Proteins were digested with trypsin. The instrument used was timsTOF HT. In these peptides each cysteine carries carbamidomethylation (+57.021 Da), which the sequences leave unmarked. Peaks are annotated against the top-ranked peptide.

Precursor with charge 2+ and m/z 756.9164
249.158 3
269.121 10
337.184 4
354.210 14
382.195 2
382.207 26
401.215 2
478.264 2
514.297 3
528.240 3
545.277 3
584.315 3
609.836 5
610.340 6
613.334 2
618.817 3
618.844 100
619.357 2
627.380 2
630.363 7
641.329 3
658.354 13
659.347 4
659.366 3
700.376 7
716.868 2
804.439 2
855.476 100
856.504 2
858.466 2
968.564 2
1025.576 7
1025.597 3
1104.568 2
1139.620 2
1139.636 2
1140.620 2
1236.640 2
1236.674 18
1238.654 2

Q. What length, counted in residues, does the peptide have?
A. Residues: 13.

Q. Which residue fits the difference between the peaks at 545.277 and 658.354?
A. gap=113.077; residue=leucine or isoleucine (L/I); residue mass=113.084

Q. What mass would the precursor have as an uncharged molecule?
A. M = (m/z − 1.00728) × 2 = 1511.818 Da.

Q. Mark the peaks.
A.
401.215  y3 +EPR
514.297  y4 +I
627.380  y5 +I
855.476  y7 +PM
968.564  y8 +I
1025.576  y9 +G
1139.620  y10 +N
1236.674  y11 +P
618.844  y11(2+)
700.376  y12(2+) +Y
545.277  b5
658.354  b6 +I
609.836  y11-H2O(2+)
610.340  y11-NH3(2+)
528.240  b5-NH3
641.329  b6-NH3
249.158  a2
630.363  a6
382.207  int PNGI
1140.620  y10 isotope

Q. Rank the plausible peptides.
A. LYPNGIPMIIEPR (secure, 99%)

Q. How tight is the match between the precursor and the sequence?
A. Calculated m/z 756.9158 implies an error of +0.8 ppm.